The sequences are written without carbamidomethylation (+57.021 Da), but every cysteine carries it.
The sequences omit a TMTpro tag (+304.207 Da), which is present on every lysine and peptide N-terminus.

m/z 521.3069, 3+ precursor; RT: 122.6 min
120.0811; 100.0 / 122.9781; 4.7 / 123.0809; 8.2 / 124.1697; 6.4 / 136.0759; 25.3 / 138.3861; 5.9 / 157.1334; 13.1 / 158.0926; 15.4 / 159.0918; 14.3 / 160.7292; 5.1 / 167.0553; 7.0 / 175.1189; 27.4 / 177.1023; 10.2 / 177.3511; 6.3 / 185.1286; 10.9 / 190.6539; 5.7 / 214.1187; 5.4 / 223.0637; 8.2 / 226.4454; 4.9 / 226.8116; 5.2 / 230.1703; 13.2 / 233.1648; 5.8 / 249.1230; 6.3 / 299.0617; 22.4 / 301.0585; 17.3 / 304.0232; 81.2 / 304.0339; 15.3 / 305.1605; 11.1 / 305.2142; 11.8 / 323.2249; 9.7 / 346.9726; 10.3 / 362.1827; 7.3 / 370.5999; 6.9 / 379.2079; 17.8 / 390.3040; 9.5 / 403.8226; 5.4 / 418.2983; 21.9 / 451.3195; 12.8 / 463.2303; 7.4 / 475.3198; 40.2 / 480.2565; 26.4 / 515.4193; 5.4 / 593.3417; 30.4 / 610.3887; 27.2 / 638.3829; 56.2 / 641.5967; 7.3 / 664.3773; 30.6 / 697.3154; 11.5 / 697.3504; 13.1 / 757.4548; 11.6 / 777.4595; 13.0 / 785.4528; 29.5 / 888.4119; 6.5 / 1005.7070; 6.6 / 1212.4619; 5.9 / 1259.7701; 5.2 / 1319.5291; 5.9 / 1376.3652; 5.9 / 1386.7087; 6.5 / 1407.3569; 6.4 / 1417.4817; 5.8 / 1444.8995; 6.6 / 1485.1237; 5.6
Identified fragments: y1 +R (175.1189) | y3 +GF (379.2079) | y4 +T (480.2565) | y5 +L (593.3417) | y6 +A (664.3773) | y7 +L (777.4595) | b1 +L (418.2983) | b2 +G (475.3198) | b3 +Y (638.3829) | b4 +F (785.4528) | y1-17 (158.0926) | y2-17 (305.1605) | y3-17 (362.1827) | y4-17 (463.2303) | a1 (390.3040) | a3 (610.3887) | a4 (757.4548) | int. LA-28 (157.1334) | int. LA (185.1286) | imm F (120.0811) | imm Y (136.0759) | cleaved tag (305.2142)
Leading candidate: LGYFLALTGFR
Assignment confidence: 99%
Modified residues: only the fixed ones; Formula: C70[13C]7H117N15[15N]2O17; Share of listed intensity explained: 57%; Bonds covered: 9 of 10; Protein: 3-hydroxyisobutyryl-CoA hydrolase, mitochondrial (Hibch, Q5XIE6); Observed mass: 1560.899 Da; Order not shown by the fragments: G9-F10

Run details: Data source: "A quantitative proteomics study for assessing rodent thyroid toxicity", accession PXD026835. Sample organism: Rattus norvegicus. Experimental condition: strain: Wistar (RjHan:WI), male; material: liver; fraction: 1. The protease here was trypsin. Spectra were acquired by HCD fragmentation; the instrument was Q Exactive HF.